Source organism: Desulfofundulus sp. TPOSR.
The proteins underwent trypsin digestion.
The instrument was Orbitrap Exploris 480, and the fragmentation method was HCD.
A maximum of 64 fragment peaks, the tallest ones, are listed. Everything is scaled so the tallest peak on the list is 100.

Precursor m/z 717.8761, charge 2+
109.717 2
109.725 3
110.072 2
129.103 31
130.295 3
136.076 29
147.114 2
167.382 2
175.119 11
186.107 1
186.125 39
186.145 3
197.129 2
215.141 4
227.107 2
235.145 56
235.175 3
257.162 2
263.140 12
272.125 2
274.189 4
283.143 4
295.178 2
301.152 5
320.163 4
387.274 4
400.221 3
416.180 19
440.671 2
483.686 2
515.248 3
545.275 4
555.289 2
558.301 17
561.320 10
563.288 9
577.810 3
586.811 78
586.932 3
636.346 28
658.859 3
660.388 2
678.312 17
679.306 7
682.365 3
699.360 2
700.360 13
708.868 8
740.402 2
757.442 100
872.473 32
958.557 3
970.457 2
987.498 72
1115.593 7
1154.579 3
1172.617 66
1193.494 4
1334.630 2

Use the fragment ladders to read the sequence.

The neutral mass is 1433.738 Da for the 2+ precursor at m/z 717.8761.

The y series goes from the C-terminus, and its starting value is water plus a proton (19.018):
y1 175.119: +156.101 = R
y2 274.189: +99.070 = V
y3 387.274: +113.085 = L/I
y4 561.320: +174.046 = C(+71.04)
y5 660.388: +99.068 = V
y6 757.442: +97.054 = P
y7 872.473: +115.031 = D
y8 987.498: +115.025 = D
y9 1115.593: +128.095 = K
y10 1172.617: +57.024 = G
Last y -> MH+ (whole peptide): 262.13 = a gap (could be V + Y, in either order)

b series, N-terminal end first, starting from the mass of a proton (1.007):
b2 263.140: +262.133 = a gap (could be V + Y, in either order)
b3 320.163: +57.023 = G
b5 563.288: +243.125 = a gap (could be D + K, or R + S, in either order)
b6 678.312: +115.024 = D

So far the sequence reads {262.133}GKDDPVC[Propionamide]LVR, with masses in place of the unread parts. Each L may be isoleucine.

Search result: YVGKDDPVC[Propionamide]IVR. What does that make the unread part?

YV weighs 262.132, for the gap of 262.133.
Its calculated mass is 1433.734 Da, and the precursor gives 1433.738.

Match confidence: confident
Peaks accounted for:
m/z 136.076: Y immonium
m/z 175.119: y1
m/z 186.125: int(GK)
m/z 197.129: int(PV)
m/z 235.145: a2
m/z 257.162: y2-NH3
m/z 263.140: b2
m/z 274.189: y2
m/z 301.152: int(GKD)
m/z 320.163: b3
m/z 387.274: y3
m/z 400.221: int(VGKD)
m/z 416.180: int(GKDD)
m/z 545.275: b5-H2O
m/z 558.301: y9(2+)
m/z 561.320: y4
m/z 563.288: b5
m/z 577.810: y10-H2O(2+)
m/z 586.811: y10(2+)
m/z 636.346: y11(2+)
m/z 660.388: y5
m/z 678.312: b6
m/z 708.868: precursor-H2O(2+)
m/z 757.442: y6
m/z 872.473: y7
m/z 987.498: y8
m/z 1115.593: y9
m/z 1172.617: y10